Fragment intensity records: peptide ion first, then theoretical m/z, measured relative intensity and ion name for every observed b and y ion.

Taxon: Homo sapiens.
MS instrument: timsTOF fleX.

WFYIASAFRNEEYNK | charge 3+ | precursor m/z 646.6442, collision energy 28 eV
334.155 30 b_2
424.219 16 y_3
497.218 14 b_3
550.262 10 y_8^2+
553.262 18 y_4
585.781 12 y_9^2+
610.302 14 b_4
629.297 21 y_10^2+
664.815 20 y_11^2+
681.340 9 b_5
721.357 21 y_12^2+
768.372 17 b_6
802.889 100 y_13^2+
876.423 35 y_14^2+
896.410 13 b_14^2+
1099.517 2 y_8
1328.623 6 y_11

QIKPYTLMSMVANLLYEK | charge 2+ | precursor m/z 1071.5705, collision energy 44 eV
370.245 95 b_3
439.219 100 y_3
844.493 61 b_7
975.533 74 b_8
1062.565 94 b_9
1292.674 45 b_11
1298.648 77 y_11

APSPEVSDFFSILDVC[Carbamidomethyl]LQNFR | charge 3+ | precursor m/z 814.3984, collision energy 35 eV
322.187 33 y_2
419.205 37 y_6^2+
436.230 48 y_3
468.740 48 y_7^2+
482.225 29 b_5
526.253 62 y_8^2+
564.289 56 y_4
581.293 32 b_6
582.795 39 y_9^2+
677.373 62 y_5
783.352 49 b_8
837.404 100 y_6
930.420 16 b_9
930.951 50 y_15^2+
936.472 78 y_7
1051.499 44 y_8
1077.489 32 b_10
1164.521 47 b_11
1164.583 30 y_9
1277.605 27 b_12
1277.667 11 y_10
1364.699 21 y_11
1390.689 32 b_13
1505.716 13 b_14
1604.784 30 b_15

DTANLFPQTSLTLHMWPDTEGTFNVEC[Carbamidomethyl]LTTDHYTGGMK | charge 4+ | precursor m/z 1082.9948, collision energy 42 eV
217.082 15 b_2
278.153 12 y_2
288.119 11 b_3
392.196 8 y_4
402.162 9 b_4
505.224 14 y_9^2+
515.246 30 b_5
612.290 13 y_11^2+
656.307 8 y_6
662.314 100 b_6
759.367 9 b_7
793.366 8 y_7
835.914 7 b_15^2+
887.426 8 b_8
908.393 2 y_8
928.954 15 b_16^2+
936.916 12 y_16^2+
977.480 9 b_17^2+
988.473 7 b_9
1009.441 5 y_9
1015.951 9 y_18^2+
1080.472 12 y_19^2+
1085.517 9 b_19^2+
1110.488 7 y_10
1223.573 24 y_11
1237.036 11 y_22^2+
1289.637 3 b_12
1330.076 8 y_23^2+
1383.603 2 y_12
1395.596 6 y_24^2+

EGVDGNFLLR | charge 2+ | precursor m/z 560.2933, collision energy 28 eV
286.140 39 b_3
288.203 90 y_2
401.167 57 b_4
401.287 32 y_3
548.355 27 y_4
662.398 34 y_5
719.299 51 b_7
719.420 91 y_6
834.447 100 y_7
933.515 37 y_8
990.537 38 y_9

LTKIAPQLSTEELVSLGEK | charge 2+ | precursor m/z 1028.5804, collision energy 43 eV
446.261 29 y_4
456.318 63 b_4
527.355 76 b_5
533.293 57 y_5
632.361 100 y_6
745.445 72 y_7
865.551 30 b_8
1191.610 26 y_11
1529.806 67 y_14

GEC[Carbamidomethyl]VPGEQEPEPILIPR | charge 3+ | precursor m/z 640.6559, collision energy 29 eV
347.102 62 b_3
354.742 52 y_6^2+
446.170 77 b_4
467.790 100 y_8^2+
498.340 75 y_4
708.477 32 y_6
737.899 85 y_13^2+
837.519 45 y_7
857.346 67 b_8
934.572 85 y_8
986.388 37 b_9
1212.484 54 b_11

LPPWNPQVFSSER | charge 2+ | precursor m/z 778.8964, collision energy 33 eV
308.197 37 b_3
608.319 27 b_5
625.294 77 y_5
724.362 100 y_6
949.474 64 y_8
1063.517 70 y_9
1249.596 41 y_10
1346.649 33 y_11